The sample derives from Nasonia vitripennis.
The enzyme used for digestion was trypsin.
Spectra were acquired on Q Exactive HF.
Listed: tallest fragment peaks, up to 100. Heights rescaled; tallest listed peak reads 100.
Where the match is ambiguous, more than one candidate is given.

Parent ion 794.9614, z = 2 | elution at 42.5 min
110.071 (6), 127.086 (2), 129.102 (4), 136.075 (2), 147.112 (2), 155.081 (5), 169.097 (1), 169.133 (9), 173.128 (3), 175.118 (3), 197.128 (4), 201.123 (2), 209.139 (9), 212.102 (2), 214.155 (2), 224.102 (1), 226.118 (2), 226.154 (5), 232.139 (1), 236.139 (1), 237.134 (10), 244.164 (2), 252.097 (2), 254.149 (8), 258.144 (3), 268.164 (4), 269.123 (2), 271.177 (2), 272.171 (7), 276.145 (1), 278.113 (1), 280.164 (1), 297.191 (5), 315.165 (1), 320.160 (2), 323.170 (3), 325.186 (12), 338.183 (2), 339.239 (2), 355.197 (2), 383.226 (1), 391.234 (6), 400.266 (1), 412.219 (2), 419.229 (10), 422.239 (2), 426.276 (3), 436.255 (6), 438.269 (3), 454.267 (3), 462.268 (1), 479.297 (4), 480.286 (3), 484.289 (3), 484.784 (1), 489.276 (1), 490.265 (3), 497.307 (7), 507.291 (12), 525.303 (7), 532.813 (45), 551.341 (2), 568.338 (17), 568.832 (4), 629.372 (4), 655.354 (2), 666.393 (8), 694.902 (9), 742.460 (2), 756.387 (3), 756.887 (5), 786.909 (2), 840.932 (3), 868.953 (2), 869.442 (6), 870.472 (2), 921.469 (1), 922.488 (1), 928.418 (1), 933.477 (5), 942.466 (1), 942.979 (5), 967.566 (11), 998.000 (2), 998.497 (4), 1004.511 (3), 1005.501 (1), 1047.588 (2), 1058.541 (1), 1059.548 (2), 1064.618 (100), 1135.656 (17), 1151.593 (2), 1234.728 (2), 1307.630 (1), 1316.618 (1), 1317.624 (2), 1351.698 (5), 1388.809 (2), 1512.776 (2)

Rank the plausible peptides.
SLGPVAPPQITQKPR
Certainty: near certain, 99%

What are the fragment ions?
internal-GP-CO: 127.086
internal-GP: 155.081
internal-AP: 169.097
internal-PV-CO: 169.133
a2: 173.128
y1: 175.118
internal-PV: 197.128
b2: 201.123
internal-PQ: 226.118
internal-KP: 226.154
internal-GPV: 254.149
b3: 258.144
internal-LGP: 268.164
y2: 272.171
internal-PPQ: 323.170
internal-GPVA: 325.186
b4: 355.197
y3: 400.266
b5-H2O: 436.255
b5: 454.267
internal-PVAPP: 462.268
y8^2: 484.289
a6: 497.307
b6-H2O: 507.291
b6: 525.303
y9^2: 532.813
y10^2: 568.338
y5: 629.372
y12^2: 666.393
y13^2: 694.902
y6: 742.460
y8: 967.566
y9-NH3: 1047.588
y9: 1064.618
y10: 1135.656
y11: 1234.728
y13: 1388.809
Likely also present: HVTVFAPTNQAFQK (2+), giving y1 147.112, b2 237.134, b3 338.183, y3 422.239, b6 655.354, y8 933.477, y9 1004.511, y12 1351.698